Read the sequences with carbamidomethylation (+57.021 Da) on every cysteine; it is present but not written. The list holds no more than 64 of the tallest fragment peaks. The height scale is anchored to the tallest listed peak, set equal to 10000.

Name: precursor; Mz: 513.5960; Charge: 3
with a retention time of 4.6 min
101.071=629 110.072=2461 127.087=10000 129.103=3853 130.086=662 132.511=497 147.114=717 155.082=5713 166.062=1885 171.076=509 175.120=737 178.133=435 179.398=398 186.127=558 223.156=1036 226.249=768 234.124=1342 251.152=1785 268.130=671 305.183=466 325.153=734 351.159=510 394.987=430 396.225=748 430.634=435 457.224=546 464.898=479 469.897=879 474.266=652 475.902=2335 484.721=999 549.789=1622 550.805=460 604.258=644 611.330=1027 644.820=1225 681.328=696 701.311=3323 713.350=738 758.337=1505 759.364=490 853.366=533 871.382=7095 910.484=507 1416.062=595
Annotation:
m/z 101.071: imm(Q)
m/z 110.072: imm(H)
m/z 129.103: y(1)-H2O
m/z 130.086: y(1)-NH3
m/z 147.114: y(1)
m/z 223.156: a(2)
m/z 251.152: b(2)
m/z 474.266: y(4)
m/z 475.902: y(12)^3
m/z 611.330: y(5)
m/z 644.820: y(11)^2
m/z 713.350: y(12)^2
m/z 758.337: b(6)
m/z 910.484: y(8)
ID: LHSM[Dioxidation]KEGIHAQQK [highly likely]
Chemical formula: C64H107N21O21S; Explained intensity: 30%; Backbone bonds with an ion: 7 of 12; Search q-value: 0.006; Neutral mass: 1537.766 Da

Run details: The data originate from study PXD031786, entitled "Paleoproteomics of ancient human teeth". Species: Homo sapiens. The sample: material: ancient tooth. Digestion enzyme: trypsin. Which instrument? Orbitrap Exploris 480.